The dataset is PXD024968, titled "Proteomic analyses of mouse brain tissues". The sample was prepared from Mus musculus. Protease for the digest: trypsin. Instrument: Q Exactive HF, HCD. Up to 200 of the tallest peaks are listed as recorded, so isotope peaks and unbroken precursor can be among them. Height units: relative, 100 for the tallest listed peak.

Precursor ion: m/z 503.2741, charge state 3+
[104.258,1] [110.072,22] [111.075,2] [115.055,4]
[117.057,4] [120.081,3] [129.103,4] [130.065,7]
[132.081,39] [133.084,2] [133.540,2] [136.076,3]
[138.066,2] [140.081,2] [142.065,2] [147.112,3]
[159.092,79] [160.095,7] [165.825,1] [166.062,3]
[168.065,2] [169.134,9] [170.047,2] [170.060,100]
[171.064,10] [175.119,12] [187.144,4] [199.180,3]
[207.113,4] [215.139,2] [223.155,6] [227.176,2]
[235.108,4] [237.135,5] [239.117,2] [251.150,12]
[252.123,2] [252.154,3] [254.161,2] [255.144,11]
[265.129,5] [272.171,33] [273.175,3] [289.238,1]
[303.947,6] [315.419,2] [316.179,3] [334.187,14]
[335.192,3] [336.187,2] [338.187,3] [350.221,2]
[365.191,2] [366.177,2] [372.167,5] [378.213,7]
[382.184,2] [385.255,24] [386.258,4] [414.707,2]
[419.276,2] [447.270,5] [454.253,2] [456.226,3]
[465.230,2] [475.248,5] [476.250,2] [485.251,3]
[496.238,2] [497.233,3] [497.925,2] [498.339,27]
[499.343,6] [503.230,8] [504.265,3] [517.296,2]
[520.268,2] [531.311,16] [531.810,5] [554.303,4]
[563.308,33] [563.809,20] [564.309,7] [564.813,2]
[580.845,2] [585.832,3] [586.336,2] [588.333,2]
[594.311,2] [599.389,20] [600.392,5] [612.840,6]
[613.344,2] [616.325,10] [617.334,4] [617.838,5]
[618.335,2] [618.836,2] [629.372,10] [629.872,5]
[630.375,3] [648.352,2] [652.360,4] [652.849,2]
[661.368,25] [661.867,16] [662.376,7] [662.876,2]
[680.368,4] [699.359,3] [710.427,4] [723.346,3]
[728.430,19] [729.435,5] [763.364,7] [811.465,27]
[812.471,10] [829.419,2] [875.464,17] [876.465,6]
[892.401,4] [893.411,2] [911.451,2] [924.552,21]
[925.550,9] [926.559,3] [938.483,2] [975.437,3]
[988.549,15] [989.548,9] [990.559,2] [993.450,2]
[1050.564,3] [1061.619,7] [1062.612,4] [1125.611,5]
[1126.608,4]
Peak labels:
- 159.092: W immonium
- 272.171: y2
- 563.308: y9^2
- 498.339: y4
- 811.465: y7-CH4SO
- 661.368: y11^2
- 385.255: y3
- 110.072: H immonium
- 924.552: y8-CH4SO
- 563.809: y9^2+i
- 599.389: y5
- 728.430: y6
- 875.464: y7
- 661.867: y11^2+i
- 531.311: y9-CH4SO^2
- 988.549: y8
- 334.187: int PVH
- 175.119: y1
- 251.150: int HL
- 255.144: y2-NH3
- 812.471: y7-CH4SO+i
- 629.372: y11-CH4SO^2
- 925.550: y8-CH4SO+i
- 989.548: y8+i
- 160.095: W immonium+i
- 564.309: y9^2+2i
- 876.465: y7+i
- 612.840: y10^2
- 499.343: y4+i
- 223.155: int HL-CO
- 1125.611: y9
- 629.872: y11-CH4SO^2+i
- 600.392: y5+i
- 237.135: int VH
- 729.435: y6+i
- 447.270: int PVHL
- 531.810: y9-CH4SO^2+i
- 386.258: y3+i
- 652.360: y11-H2O^2
- 554.303: y9-H2O^2
- 187.144: int TL-CO
- 1126.608: y9+i
- 199.180: int LL-CO
- 273.175: y2+i
- 335.192: int PVH+i
- 926.559: y8-CH4SO+2i
- 630.375: y11-CH4SO^2+2i
- 252.154: int HL+i
- 723.346: int PVHLM(ox)E
- 613.344: y10^2+i
- 520.268: b4
- 580.845: y10-CH4SO^2
- 990.559: y8+2i
- 227.176: int LL
- 215.139: int TL
- 254.161: y2-H2O
- 564.813: y9^2+3i
- 652.849: y11-NH3^2
- 111.075: H immonium+i
- 350.221: int VHL
Candidate: WPVHLM(ox)ETLLPR (0.99)
Mods: oxidation on M6
Molecular formula: C70H110N18O17S
Error: -0.8 ppm
Explained intensity: 62%
Source protein: Glycogen phosphorylase, muscle form (Pygm, Q9WUB3)
Position in protein: 388-399
Taxon: Mus musculus
Measured neutral mass: 1506.800 Da